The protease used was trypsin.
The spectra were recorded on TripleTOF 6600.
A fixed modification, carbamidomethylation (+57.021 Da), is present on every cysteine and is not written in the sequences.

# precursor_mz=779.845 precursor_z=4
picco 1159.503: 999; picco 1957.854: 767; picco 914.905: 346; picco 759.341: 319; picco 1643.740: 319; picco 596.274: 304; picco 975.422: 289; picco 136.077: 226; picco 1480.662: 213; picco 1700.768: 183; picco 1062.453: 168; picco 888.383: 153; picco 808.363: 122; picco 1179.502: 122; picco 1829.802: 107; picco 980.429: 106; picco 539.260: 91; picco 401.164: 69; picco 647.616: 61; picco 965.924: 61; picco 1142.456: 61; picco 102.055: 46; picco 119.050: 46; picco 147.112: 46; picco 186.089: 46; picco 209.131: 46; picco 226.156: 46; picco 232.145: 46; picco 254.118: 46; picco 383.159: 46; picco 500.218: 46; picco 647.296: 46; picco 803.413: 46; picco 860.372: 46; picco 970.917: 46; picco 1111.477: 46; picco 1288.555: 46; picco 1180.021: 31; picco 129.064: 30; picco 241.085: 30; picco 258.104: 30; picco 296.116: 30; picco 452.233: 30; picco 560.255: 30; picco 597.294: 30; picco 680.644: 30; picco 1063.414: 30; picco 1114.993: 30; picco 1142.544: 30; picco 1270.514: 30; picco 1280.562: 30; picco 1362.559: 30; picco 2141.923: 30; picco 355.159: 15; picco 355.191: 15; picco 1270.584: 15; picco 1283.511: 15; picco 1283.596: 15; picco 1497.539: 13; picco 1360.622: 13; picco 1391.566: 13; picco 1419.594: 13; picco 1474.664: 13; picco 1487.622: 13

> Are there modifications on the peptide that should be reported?
No reportable modification.

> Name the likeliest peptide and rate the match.
KPEYERPSEYGSGYGQEPSSEYGSGYGR - near certain

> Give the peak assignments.
y2 (232.145), y4 (452.233), y5 (539.260), y6 (596.274), y7 (759.341), y8 (888.383), y9 (975.422), y10 (1062.453), y11 (1159.503), y12 (1288.555), b2 (226.156), b3 (355.191), b5 (647.296), b6 (803.413), b13 (1480.662), b14 (1643.740), b15 (1700.768), b16++ (914.905), b17 (1957.854), b19 (2141.923), b20++ (1114.993), b21++ (1179.502), y11-NH3 (1142.456), y12-H2O (1270.514), b2-NH3 (209.131), b17-NH3++ (970.917), b23-H2O++ (1280.562), GQ internal (186.089), QEP internal (355.159), imm(E) (102.055), imm(Y) (136.077)

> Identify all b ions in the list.
b2, b3, b5, b6, b13, b14, b15, b16, b17, b19, b20 and b21.

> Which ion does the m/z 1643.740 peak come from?
Identity of m/z 1643.740: b14 - the first 14 residues (KPEYERPSEYGSGY), charge 1+.

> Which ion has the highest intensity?
m/z 1159.503 is y11: the last 11 residues (PSSEYGSGYGR), charge 1+.

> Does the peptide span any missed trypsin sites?
No site was missed.